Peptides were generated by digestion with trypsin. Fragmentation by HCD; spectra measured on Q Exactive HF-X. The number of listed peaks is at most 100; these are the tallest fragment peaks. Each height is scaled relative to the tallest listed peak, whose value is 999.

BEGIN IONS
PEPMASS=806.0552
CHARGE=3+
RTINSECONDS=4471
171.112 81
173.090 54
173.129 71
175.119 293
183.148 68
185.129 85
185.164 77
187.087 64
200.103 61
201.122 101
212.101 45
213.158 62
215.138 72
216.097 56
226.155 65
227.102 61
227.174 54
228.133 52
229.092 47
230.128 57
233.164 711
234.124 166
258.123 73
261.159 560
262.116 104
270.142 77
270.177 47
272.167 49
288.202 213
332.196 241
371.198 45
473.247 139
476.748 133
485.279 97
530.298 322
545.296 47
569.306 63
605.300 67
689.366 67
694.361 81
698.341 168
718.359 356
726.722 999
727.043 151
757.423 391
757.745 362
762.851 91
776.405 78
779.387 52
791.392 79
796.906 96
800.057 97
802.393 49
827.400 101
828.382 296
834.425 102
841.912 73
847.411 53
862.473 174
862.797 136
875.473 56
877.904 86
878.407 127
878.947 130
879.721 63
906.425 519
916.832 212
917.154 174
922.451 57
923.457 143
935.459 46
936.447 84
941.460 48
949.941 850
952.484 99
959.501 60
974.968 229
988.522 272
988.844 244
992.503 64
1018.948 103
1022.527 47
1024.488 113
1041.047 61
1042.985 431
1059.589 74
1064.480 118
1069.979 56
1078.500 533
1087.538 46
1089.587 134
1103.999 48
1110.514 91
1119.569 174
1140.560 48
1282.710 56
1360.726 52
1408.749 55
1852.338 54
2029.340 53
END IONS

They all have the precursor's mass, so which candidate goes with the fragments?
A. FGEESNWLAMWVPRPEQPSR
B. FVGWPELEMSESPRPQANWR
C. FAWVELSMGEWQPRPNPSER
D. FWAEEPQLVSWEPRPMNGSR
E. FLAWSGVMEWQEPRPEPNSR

Selected: E, FLAWSGVMEWQEPRPEPNSR.

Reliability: almost certain, 99%
Peak assignments: 949.941 (y16++); 233.164 (a2); 261.159 (b2); 1078.500 (y18++); 906.425 (y15++); 1042.985 (y17++); 828.382 (y13++); 175.119 (y1); 332.196 (b3); 698.341 (y11++); 473.247 (y4); 476.748 (y8++); 952.484 (y8); 800.057 (parent-H2O+++); 605.300 (b5); 1069.979 (y18-NH3++); 935.459 (y8-NH3)